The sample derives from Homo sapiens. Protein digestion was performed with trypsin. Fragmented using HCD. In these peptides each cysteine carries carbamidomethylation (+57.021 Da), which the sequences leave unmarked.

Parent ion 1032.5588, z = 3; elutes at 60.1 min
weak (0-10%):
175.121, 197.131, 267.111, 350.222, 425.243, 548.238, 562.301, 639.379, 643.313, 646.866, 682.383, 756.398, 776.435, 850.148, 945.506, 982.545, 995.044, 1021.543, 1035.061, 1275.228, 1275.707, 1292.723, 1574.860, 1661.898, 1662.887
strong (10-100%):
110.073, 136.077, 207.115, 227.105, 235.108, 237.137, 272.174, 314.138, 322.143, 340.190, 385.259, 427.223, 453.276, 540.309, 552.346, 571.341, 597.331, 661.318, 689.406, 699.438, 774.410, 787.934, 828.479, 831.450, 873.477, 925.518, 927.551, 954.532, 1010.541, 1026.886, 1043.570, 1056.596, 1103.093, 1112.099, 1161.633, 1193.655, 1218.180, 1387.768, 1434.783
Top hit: AYSPELIVHPVLDSPNAVHEVEKWLPR
Conf.: 0.99
Modified residues: none | Chemical formula: C143H219N37O40 | Monoisotopic mass: 3094.6240 Da | Share of listed intensity explained: 91% | Bond coverage: 22 of 26 | Protein match: ATP-dependent (S)-NAD(P)H-hydrate dehydratase (NAXD, Q8IW45) | Protein's organism: Homo sapiens | Order not fixed by the main ion series: A1-Y2, P4-E5, L12-D13, P15-N16
Fragment assignments: {"175.121": "y1 +R", "272.174": "y2 +P", "385.259": "y3 +L", "571.341": "y4 +W", "699.438": "y5 +K", "350.222": "y5(2+)", "828.479": "y6 +E", "927.551": "y7 +V", "1056.596": "y8 +E", "1193.655": "y9 +H", "597.331": "y9(2+)", "1292.723": "y10 +V", "646.866": "y10(2+)", "682.383": "y11(2+) +A", "1574.860": "y13 +PN", "787.934": "y13(2+)", "1661.898": "y14 +S", "831.450": "y14(2+)", "945.506": "y16(2+) +LD", "995.044": "y17(2+) +V", "1043.570": "y18(2+) +P", "1112.099": "y19(2+) +H", "1161.633": "y20(2+) +V", "1218.180": "y21(2+) +I", "1387.768": "y24(2+) +PEL", "925.518": "y24(3+)", "235.108": "b2 +AY", "322.143": "b3 +S", "548.238": "b5 +PE", "774.410": "b7 +LI", "873.477": "b8 +V", "1010.541": "b9 +H", "1434.783": "b13", "1275.707": "y10-17", "1035.061": "y18-17(2+)", "1103.093": "y19-18(2+)", "643.313": "b6-18", "756.398": "b7-18", "207.115": "a2", "982.545": "a9", "1026.886": "p-17(3+)", "197.131": "internal PV", "227.105": "internal PE", "237.137": "internal VH", "267.111": "internal HE", "314.138": "internal SPE", "340.190": "internal PEL", "425.243": "internal PVLD", "427.223": "internal SPEL", "453.276": "internal PELI", "552.346": "internal PELIV", "689.406": "internal PELIVH", "110.073": "imm H", "136.077": "imm Y"}